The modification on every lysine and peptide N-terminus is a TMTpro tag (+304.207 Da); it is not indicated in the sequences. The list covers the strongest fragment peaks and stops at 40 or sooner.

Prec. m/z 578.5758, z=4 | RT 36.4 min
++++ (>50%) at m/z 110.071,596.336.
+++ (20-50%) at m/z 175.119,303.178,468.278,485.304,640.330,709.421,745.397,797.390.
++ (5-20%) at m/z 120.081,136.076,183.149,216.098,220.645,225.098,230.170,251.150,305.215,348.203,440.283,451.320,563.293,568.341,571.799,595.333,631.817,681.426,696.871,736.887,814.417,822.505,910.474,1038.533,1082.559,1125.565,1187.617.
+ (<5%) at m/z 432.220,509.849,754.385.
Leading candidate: YQILPLHSQIPREEQR, 0.99
Precursor error: -1.2 ppm
Share of listed intensity explained: 87%
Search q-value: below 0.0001
Source protein: ATP-dependent RNA helicase A (DHX9, Q08211)
Organism: Homo sapiens
Marked peaks:
| m/z | ion |
|---|---|
| 110.071 | immonium H |
| 136.076 | immonium Y |
| 175.119 | y1 |
| 216.098 | int(SQ) |
| 225.098 | int(HS) |
| 251.150 | int(LH) |
| 303.178 | y2 |
| 305.215 | tag ion |
| 348.203 | int(PLH) |
| 432.220 | y3 |
| 440.283 | a1 |
| 468.278 | b1 |
| 563.293 | int(PLHSQ) |
| 568.341 | a2 |
| 571.799 | y9++ |
| 596.336 | b2 |
| 631.817 | y10-NH3++ |
| 640.330 | y10++ |
| 681.426 | a3 |
| 696.871 | y11++ |
| 709.421 | b3 |
| 736.887 | y12-NH3++ |
| 745.397 | y12++ |
| 797.390 | y6-NH3 |
| 814.417 | y6 |
| 822.505 | b4 |
| 910.474 | y7-NH3 |
| 1038.533 | y8-NH3 |
| 1125.565 | y9-NH3 |

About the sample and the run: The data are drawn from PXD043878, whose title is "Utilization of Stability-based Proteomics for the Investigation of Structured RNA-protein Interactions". The material is from Homo sapiens. Recorded for this sample: strain: LNCaP; material: nuclear lysate. The peptides come from proteins digested with trypsin. Acquisition: HCD on Orbitrap Exploris 480.